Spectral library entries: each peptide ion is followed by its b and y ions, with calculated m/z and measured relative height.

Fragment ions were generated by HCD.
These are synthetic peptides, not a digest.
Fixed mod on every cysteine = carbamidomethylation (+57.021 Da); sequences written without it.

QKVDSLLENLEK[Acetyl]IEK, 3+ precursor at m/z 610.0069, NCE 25
mz 147.113 intens 22 <y1>,
mz 276.155 intens 19 <y2>,
mz 389.239 intens 14 <y3>,
mz 392.732 intens 16 <b7^2>,
mz 401.239 intens 12 <y6^2>,
mz 457.253 intens 13 <b8^2>,
mz 458.261 intens 19 <y7^2>,
mz 514.275 intens 32 <b9^2>,
mz 522.782 intens 12 <y8^2>,
mz 559.345 intens 31 <y4>,
mz 570.817 intens 22 <b10^2>,
mz 579.324 intens 14 <y9^2>,
mz 635.338 intens 6 <b11^2>,
mz 671.372 intens 53 <b6>,
mz 688.388 intens 100 <y5>,
mz 720.391 intens 5 <b12^2>,
mz 784.456 intens 23 <b7>,
mz 801.472 intens 40 <y6>,
mz 841.454 intens 11 <b14^2>,
mz 913.499 intens 17 <b8>,
mz 915.515 intens 75 <y7>,
mz 1027.542 intens 44 <b9>,
mz 1044.557 intens 51 <y8>,
mz 1157.641 intens 3 <y9>

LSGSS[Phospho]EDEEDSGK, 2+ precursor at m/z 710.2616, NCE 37
mz 147.113 intens 37 <y1>,
mz 201.123 intens 53 <b2>,
mz 204.134 intens 37 <y2>,
mz 291.166 intens 87 <y3>,
mz 406.193 intens 77 <y4>,
mz 535.236 intens 48 <y5>,
mz 664.278 intens 89 <y6>,
mz 779.305 intens 100 <y7>,
mz 908.348 intens 39 <y8>

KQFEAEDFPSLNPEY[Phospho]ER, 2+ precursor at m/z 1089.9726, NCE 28
mz 175.119 intens 9 <y1>,
mz 257.161 intens 5 <b2>,
mz 304.162 intens 8 <y2>,
mz 404.229 intens 5 <b3>,
mz 533.272 intens 8 <b4>,
mz 547.191 intens 6 <y3>,
mz 604.309 intens 6 <b5>,
mz 733.352 intens 16 <b6>,
mz 773.287 intens 82 <y5>,
mz 848.378 intens 48 <b7>,
mz 887.329 intens 31 <y6>,
mz 995.447 intens 41 <b8>,
mz 1000.414 intens 8 <y7>,
mz 1087.446 intens 22 <y8>,
mz 1184.498 intens 100 <y9>,
mz 1292.616 intens 9 <b11>,
mz 1331.567 intens 45 <y10>,
mz 1406.659 intens 21 <b12>,
mz 1646.673 intens 17 <y13>,
mz 1922.784 intens 7 <y15>

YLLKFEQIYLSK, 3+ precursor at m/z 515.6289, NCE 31
mz 147.113 intens 46 <y1>,
mz 234.145 intens 54 <y2>,
mz 277.155 intens 46 <b2>,
mz 347.229 intens 38 <y3>,
mz 510.292 intens 51 <y4>,
mz 578.324 intens 76 <y9^2>,
mz 623.376 intens 27 <y5>,
mz 634.866 intens 54 <y10^2>,
mz 691.408 intens 38 <y11^2>,
mz 751.435 intens 16 <y6>,
mz 880.477 intens 30 <y7>,
mz 922.503 intens 16 <b7>,
mz 1027.546 intens 100 <y8>,
mz 1155.641 intens 11 <y9>

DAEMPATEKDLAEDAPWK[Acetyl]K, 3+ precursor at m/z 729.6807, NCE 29
mz 147.113 intens 7 <y1>,
mz 187.071 intens 37 <b2>,
mz 300.679 intens 6 <y4^2>,
mz 316.114 intens 67 <b3>,
mz 317.218 intens 11 <y2>,
mz 447.154 intens 6 <b4>,
mz 503.298 intens 3 <y3>,
mz 600.350 intens 30 <y4>,
mz 671.388 intens 22 <y5>,
mz 671.854 intens 3 <y11^2>,
mz 736.375 intens 3 <y12^2>,
mz 786.414 intens 9 <y6>,
mz 786.899 intens 8 <y13^2>,
mz 822.417 intens 9 <y14^2>,
mz 870.944 intens 100 <y15^2>,
mz 915.457 intens 11 <y7>,
mz 936.464 intens 17 <y16^2>,
mz 986.494 intens 14 <y8>,
mz 1000.985 intens 7 <y17^2>,
mz 1088.456 intens 3 <b10>,
mz 1099.578 intens 3 <y9>,
mz 1201.541 intens 2 <b11>,
mz 1214.605 intens 6 <y10>,
mz 1272.578 intens 1 <b12>,
mz 1342.700 intens 3 <y11>,
mz 1471.743 intens 1 <y12>

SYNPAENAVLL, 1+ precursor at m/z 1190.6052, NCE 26
mz 251.103 intens 2 <b2>,
mz 365.146 intens 8 <b3>,
mz 462.198 intens 4 <b4>,
mz 533.235 intens 12 <b5>,
mz 658.377 intens 3 <y6>,
mz 662.278 intens 29 <b6>,
mz 776.321 intens 16 <b7>,
mz 826.467 intens 35 <y8>,
mz 847.358 intens 100 <b8>,
mz 940.510 intens 3 <y9>,
mz 946.427 intens 73 <b9>,
mz 1059.510 intens 26 <b10>

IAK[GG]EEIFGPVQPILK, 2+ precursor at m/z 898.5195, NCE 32
mz 147.113 intens 10 <y1>,
mz 185.128 intens 3 <b2>,
mz 260.197 intens 24 <y2>,
mz 373.281 intens 5 <y3>,
mz 427.266 intens 47 <b3>,
mz 470.334 intens 100 <y4>,
mz 556.309 intens 13 <b4>,
mz 598.392 intens 9 <y5>,
mz 685.352 intens 24 <b5>,
mz 794.513 intens 28 <y7>,
mz 798.436 intens 16 <b6>,
mz 806.459 intens 10 <y13^2>,
mz 841.977 intens 4 <y14^2>,
mz 851.535 intens 73 <y8>,
mz 945.504 intens 12 <b7>,
mz 998.603 intens 90 <y9>,
mz 1002.525 intens 9 <b8>,
mz 1111.687 intens 38 <y10>,
mz 1198.647 intens 5 <b10>,
mz 1240.730 intens 36 <y11>,
mz 1326.705 intens 6 <b11>,
mz 1369.773 intens 37 <y12>